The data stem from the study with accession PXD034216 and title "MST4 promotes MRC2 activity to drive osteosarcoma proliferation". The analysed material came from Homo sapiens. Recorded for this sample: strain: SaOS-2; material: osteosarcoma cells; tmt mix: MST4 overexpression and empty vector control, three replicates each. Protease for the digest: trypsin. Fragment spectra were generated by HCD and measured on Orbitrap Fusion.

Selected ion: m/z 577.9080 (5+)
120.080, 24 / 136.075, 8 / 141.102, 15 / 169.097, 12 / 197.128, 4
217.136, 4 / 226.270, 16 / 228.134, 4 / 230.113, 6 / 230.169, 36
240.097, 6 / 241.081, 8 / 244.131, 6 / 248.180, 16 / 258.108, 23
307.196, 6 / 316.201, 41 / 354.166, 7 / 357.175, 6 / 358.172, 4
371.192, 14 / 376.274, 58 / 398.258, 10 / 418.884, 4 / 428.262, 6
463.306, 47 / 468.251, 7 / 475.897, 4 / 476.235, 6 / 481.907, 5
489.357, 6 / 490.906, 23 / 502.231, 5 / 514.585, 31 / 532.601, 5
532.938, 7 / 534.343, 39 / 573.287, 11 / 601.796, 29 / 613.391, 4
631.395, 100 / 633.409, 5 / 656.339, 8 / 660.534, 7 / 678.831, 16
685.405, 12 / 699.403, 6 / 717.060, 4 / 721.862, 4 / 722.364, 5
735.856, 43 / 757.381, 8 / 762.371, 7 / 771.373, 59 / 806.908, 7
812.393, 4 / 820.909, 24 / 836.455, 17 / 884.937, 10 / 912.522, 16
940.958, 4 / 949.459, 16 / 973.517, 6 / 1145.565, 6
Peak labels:
m/z 120.080: immonium F
m/z 141.102: int AP-28
m/z 169.097: int AP
m/z 228.134: int VQ
m/z 230.113: int QE-28
m/z 230.169: cleaved tag
m/z 240.097: int QE-18
m/z 258.108: int QE
m/z 307.196: y4-18^2
m/z 316.201: y4^2
m/z 357.175: int VQE
m/z 371.192: int QEI
m/z 376.274: y1
m/z 398.258: b2
m/z 463.306: y2
m/z 490.906: b13^3
m/z 502.231: int QEIM
m/z 514.585: b14^3
m/z 534.343: y3
m/z 573.287: b9^2
m/z 601.796: b10^2
m/z 613.391: y4-18
m/z 631.395: y4
m/z 678.831: b12^2
m/z 699.403: b5
m/z 735.856: b13^2
m/z 762.371: b14-18^2
m/z 771.373: b14^2
m/z 812.393: b15-17^2
m/z 820.909: b15^2
m/z 836.455: b6
m/z 884.937: b16^2
m/z 949.459: b17^2
m/z 973.517: b7
m/z 1145.565: b9
Likeliest peptide: (tmt)-PAPGFHHGDGPGNAVQEIMIPASK(tmt)
Est. probability: 99%
Chemical formula: C123[13C]8H203N33[15N]2O36S
Theoretical neutral mass: 2884.5060 Da
Bond coverage: 16 of 23
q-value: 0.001
From protein: Far upstream element-binding protein 1 (FUBP1, Q96AE4)
Protein's organism: Homo sapiens